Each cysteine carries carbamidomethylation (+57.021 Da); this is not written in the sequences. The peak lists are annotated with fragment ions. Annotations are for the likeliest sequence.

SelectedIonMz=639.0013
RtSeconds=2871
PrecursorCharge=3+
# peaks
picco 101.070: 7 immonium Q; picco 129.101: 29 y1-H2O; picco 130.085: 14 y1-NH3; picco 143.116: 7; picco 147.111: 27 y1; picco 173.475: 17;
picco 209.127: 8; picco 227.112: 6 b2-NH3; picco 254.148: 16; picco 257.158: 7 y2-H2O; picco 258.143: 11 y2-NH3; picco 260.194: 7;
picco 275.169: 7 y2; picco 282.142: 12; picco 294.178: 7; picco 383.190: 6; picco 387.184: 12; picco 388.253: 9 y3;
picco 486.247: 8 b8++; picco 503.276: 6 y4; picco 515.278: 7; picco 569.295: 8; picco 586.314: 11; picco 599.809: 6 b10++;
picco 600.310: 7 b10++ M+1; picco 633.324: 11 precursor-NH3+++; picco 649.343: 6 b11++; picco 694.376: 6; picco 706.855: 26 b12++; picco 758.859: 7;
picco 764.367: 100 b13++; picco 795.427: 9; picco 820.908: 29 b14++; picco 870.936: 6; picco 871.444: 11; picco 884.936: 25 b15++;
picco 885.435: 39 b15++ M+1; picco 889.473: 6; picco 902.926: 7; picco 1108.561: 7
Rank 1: SRVEVERDNLVDDLQK (probable)
Mods: none | Calculated mass: 1913.9807 Da | Intensity explained: 68% | Bonds covered: 7 of 15 | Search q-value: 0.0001

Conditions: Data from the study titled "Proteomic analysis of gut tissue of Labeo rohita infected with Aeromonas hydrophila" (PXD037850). The origin of the sample is Labeo rohita. Sample details: material: intestine tissue; treatment: vehicle (PBS injection); time: 48 hours post infection. Proteins were cut into peptides with trypsin. Which instrument and fragmentation? Orbitrap Fusion and HCD.